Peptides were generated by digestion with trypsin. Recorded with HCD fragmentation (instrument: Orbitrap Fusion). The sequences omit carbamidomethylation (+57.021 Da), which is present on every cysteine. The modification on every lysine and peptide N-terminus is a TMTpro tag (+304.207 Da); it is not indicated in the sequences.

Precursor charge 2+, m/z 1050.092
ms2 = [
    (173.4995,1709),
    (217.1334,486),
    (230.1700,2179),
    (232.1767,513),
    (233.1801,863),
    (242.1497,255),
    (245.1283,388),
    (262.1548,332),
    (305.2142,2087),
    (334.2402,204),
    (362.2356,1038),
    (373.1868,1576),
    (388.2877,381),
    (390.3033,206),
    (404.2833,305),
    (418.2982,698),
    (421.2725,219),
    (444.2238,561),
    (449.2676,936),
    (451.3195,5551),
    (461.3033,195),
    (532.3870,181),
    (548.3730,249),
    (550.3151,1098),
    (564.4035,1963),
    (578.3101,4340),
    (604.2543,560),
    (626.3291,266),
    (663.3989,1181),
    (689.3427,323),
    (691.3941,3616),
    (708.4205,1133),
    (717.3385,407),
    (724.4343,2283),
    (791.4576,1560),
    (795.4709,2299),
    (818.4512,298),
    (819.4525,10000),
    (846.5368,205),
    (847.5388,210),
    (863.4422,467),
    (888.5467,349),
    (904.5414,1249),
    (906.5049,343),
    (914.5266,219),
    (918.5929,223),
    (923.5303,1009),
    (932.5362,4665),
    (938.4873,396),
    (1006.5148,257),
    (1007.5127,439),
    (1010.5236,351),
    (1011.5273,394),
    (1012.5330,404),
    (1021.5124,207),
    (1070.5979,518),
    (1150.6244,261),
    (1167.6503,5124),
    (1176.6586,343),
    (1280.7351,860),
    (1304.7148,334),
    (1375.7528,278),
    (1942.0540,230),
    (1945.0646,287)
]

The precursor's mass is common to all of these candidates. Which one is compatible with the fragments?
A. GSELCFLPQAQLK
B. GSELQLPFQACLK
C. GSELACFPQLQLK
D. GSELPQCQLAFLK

B = GSELQLPFQACLK. Looking at matched b and y ions, we get 6 for A, 17 for B, 6 for C and 6 for D.

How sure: 99%
Peaks accounted for: 217.1334 internal-PF-CO; 242.1497 internal-LQ; 245.1283 internal-PF; 305.2142 whole tag; 334.2402 a1; 362.2356 b1; 373.1868 internal-PFQ; 421.2725 a2; 444.2238 internal-PFQA; 449.2676 b2; 451.3195 y1; 550.3151 a3; 564.4035 y2; 578.3101 b3; 604.2543 internal-PFQAC; 663.3989 a4; 691.3941 b4; 717.3385 internal-PFQACL; 724.4343 y3; 791.4576 a5; 795.4709 y4; 819.4525 b5; 904.5414 a6; 906.5049 y5-NH3; 914.5266 b6-H2O; 923.5303 y5; 932.5362 b6; 1070.5979 y6; 1150.6244 y7-NH3; 1167.6503 y7; 1176.6586 b8; 1280.7351 y8; 1304.7148 b9; 1375.7528 b10